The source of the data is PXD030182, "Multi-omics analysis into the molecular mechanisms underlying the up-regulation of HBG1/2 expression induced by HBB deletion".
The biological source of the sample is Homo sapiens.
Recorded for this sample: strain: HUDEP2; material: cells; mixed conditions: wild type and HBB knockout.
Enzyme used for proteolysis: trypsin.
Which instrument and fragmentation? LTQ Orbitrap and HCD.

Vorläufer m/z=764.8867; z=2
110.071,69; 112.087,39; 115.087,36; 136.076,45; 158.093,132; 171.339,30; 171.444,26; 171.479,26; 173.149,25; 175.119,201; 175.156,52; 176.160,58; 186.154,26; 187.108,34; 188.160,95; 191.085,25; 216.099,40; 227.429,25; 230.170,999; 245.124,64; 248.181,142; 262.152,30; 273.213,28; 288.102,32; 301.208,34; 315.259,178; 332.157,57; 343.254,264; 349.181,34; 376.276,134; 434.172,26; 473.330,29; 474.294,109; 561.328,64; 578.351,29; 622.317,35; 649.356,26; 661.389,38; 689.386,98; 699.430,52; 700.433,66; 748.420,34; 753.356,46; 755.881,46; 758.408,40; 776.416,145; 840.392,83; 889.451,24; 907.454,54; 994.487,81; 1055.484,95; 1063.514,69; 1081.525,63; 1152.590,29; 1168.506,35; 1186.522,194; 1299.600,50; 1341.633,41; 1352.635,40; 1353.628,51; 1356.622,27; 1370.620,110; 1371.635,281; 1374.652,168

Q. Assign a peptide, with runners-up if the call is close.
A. (+229.16)-LMSQSMSSVSSR, probability 99%

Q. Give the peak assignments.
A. 230.17 [intact tag]; 343.25 [b1]; 175.12 [y1]; 1186.52 [y11]; 315.26 [a1]; 776.42 [b5]; 158.09 [y1-NH3]; 474.29 [b2]; 689.39 [b4]; 1055.48 [y10]; 840.39 [y8]; 994.49 [b7]; 1063.51 [b8-H2O]; 245.12 [y2-NH3]; 561.33 [b3]; 1081.53 [b8]; 332.16 [y3-NH3]; 907.45 [b6]; 755.88 [precursor-H2O 2+]; 753.36 [y7]; 758.41 [b5-H2O]; 216.10 [int(SQ)]; 112.09 [imm R-NH3]; 661.39 [a4]; 1168.51 [y11-H2O]; 622.32 [y6]; 187.11 [int(SV)]; 748.42 [a5]; 349.18 [y3]; 262.15 [y2]; 434.17 [int(MSQS)]; 889.45 [b6-H2O]

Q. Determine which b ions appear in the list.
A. b1, b2, b3, b4, b5, b6, b7 and b8.